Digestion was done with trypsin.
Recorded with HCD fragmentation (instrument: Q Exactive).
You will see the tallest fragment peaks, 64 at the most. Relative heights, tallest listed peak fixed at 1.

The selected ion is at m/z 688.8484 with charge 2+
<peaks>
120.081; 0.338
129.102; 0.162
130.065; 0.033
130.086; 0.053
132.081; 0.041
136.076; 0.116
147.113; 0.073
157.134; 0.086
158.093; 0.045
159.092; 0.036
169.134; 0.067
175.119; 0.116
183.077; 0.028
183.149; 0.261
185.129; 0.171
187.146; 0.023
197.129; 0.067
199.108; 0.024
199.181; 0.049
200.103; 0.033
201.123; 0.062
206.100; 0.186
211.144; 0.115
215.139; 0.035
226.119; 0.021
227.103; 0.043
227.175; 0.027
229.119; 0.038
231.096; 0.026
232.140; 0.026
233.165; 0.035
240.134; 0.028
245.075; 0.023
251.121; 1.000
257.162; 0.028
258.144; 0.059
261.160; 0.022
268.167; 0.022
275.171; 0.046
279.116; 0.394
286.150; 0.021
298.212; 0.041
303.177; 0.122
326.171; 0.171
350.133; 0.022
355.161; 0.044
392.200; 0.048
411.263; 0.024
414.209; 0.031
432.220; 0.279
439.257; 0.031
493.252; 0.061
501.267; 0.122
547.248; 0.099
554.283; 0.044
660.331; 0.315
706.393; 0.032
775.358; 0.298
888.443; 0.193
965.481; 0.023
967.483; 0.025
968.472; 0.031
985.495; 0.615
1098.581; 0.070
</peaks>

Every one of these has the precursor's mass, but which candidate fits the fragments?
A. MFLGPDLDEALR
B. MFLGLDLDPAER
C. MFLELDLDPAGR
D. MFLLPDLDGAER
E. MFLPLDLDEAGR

The answer is E.

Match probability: 99%
Labelled peaks:
175.12: y1
232.14: y2
303.18: y3
432.22: y4
547.25: y5
660.33: y6
775.36: y7
888.44: y8
985.50: y9
493.25: y9++
1098.58: y10
279.12: b2
392.20: b3
158.09: y1-NH3
286.15: y3-NH3
414.21: y4-H2O
967.48: y9-H2O
968.47: y9-NH3
251.12: a2
183.15: internal-LP-CO
201.12: internal-LD-CO
211.14: internal-LP
229.12: internal-LD
233.17: internal-FL-CO
245.08: internal-DE
261.16: internal-FL
326.17: internal-PLD
439.26: internal-LPLD
554.28: internal-PLDLD
120.08: Imm-F